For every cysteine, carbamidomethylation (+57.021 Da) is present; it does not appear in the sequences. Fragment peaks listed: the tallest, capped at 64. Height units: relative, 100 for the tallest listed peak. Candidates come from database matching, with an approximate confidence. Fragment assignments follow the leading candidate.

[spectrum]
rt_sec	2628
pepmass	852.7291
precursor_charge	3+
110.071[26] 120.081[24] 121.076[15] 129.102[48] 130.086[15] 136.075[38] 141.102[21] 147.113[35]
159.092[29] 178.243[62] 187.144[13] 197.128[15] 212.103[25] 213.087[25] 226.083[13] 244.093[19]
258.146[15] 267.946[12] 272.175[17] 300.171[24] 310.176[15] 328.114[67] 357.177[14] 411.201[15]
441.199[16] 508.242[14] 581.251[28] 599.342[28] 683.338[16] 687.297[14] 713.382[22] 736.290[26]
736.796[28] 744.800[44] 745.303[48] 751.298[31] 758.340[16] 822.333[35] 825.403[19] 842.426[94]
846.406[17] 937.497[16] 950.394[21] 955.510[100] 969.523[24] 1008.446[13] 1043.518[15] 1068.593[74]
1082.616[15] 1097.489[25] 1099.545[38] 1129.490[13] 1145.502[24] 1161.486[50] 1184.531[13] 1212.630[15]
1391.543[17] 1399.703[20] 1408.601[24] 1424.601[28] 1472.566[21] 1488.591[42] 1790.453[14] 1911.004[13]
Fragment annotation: y1 +K at 147.113; y2 +Y at 310.176; y5 +YDM[Dioxidation] at 751.298; y6 +A at 822.333; y7 +Q at 950.394; y9 +PN at 1161.486; y9²⁺ at 581.251; y11 +DD at 1391.543; y12 +P at 1488.591; y12²⁺ at 744.800; b2 +KE at 258.146; b5 +DLL at 599.342; b5²⁺ at 300.171; b6 +N at 713.382; b7 +E at 842.426; b8 +I at 955.510; b9 +I at 1068.593; y1-H2O at 129.102; y1-NH3 at 130.086; y12-NH3²⁺ at 736.290; b7-NH3 at 825.403; b8-H2O at 937.497; internal PN at 212.103; internal PD at 213.087; internal NE-H2O at 226.083; internal NE at 244.093; internal PDD at 328.114; internal LNE at 357.177; internal PNQA at 411.201; internal IPDD at 441.199; Y immonium at 136.075; y12-NH3²⁺+i at 736.796; y12²⁺+i at 745.303
Assignment: KEDLLNEIIPDDPNQAYDM[Dioxidation]YK, probability 0.85; else something unlisted, probability 0.15
Mods: dioxidation on M19
Elemental formula: C111H170N26O41S
Precursor error: -3.2 ppm
Matched intensity: 64%
Bond coverage: 13 of 20
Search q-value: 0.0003
Measured neutral mass: 2555.165 Da

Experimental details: The analysed material came from Prevotella intermedia ATCC 25611 = DSM 20706. Conditions of this sample: strain: ATCC 25611. The digestion used trypsin. Instrument: Orbitrap Fusion Lumos; fragmentation: HCD.